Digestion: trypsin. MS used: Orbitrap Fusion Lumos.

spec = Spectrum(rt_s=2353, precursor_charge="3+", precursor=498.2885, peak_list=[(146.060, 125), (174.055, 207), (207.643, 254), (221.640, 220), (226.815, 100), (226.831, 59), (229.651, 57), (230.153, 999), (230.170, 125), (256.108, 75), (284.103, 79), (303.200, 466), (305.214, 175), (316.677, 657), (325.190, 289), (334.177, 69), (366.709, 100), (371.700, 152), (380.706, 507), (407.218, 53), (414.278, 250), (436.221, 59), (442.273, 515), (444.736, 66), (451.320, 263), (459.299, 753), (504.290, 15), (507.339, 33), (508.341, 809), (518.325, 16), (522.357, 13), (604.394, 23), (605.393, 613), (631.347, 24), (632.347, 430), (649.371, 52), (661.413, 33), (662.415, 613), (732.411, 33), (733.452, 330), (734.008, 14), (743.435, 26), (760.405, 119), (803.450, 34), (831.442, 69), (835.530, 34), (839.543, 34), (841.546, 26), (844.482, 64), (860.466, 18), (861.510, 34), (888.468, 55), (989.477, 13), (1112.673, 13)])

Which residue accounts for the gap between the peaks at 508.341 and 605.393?
The separation is 97.052, consistent with proline (P) at residue mass 97.053.

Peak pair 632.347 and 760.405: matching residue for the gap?
With a residue mass of 128.059, glutamine (Q) matches the gap of 128.058.

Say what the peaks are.
mz,ion
451.320,y1
508.341,y2
605.393,y3
303.200,y3^2
662.415,y4
733.452,y5
861.510,y6
442.273,b1
221.640,b1^2
632.347,b2
316.677,b2^2
760.405,b3
380.706,b3^2
831.442,b4
888.468,b5
444.736,b5^2
844.482,y6-17
371.700,b3-18^2
407.218,b4-18^2
436.221,b5-17^2
414.278,a1
732.411,a3
803.450,a4
860.466,a5
305.214,cleaved tag

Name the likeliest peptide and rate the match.
[TMTpro]-HW[Trp->Kynurenin]QAGPGK[TMTpro], probability 90%

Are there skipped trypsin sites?
None were missed.